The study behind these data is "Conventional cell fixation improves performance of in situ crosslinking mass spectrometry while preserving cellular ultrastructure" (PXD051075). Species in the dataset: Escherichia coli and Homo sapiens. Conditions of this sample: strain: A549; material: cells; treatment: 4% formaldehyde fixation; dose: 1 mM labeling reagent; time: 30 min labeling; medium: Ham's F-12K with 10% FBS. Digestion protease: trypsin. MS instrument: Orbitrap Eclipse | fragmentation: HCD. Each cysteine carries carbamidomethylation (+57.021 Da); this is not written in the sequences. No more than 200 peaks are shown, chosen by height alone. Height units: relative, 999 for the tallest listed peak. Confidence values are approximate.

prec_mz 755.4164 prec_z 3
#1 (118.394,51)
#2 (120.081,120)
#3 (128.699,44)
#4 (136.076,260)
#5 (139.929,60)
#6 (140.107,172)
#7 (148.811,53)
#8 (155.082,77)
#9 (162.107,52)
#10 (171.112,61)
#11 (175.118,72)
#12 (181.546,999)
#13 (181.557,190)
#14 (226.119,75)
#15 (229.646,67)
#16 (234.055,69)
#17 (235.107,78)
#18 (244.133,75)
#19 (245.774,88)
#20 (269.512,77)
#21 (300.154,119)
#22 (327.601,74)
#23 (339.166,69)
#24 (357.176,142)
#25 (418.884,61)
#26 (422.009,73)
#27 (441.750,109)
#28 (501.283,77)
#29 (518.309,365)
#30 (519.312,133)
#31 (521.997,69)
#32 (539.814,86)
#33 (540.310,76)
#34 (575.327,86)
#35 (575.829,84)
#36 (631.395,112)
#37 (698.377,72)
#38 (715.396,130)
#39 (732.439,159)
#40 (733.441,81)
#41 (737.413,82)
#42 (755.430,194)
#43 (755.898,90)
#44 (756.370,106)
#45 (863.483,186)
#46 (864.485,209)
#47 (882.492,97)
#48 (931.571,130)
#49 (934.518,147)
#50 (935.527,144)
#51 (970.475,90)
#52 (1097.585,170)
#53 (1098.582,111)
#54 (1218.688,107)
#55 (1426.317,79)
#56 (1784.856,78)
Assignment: DK[Propionyl]GLVEK[Propionyl]LTAYAMTIPFVR
Confidence: probable
Explained intensity: 48%
Bond coverage: 11 of 18
From protein: Trifunctional enzyme subunit alpha, mitochondrial (HADHA, P40939)
Precursor neutral mass: 2263.227 Da
Peak identities: imm(F) 120.081, imm(Y) 136.076, int. GL 171.112, y1 175.118, int. AY 235.107, b2 300.154, b3-H2O 339.166, b3 357.176, b7^2+ 441.750, y4-NH3 501.283, y4 518.309, y4 13C 519.312, b9-H2O^2+ 539.814, b10-H2O^2+ 575.327, b10-H2O^2+ 13C 575.829, y5 631.395, b6 698.377, y6 732.439, y6 13C 733.441, y7 863.483, b7-H2O 864.485, b7 882.492, y8 934.518, y8 13C 935.527, y9 1097.585, y9 13C 1098.582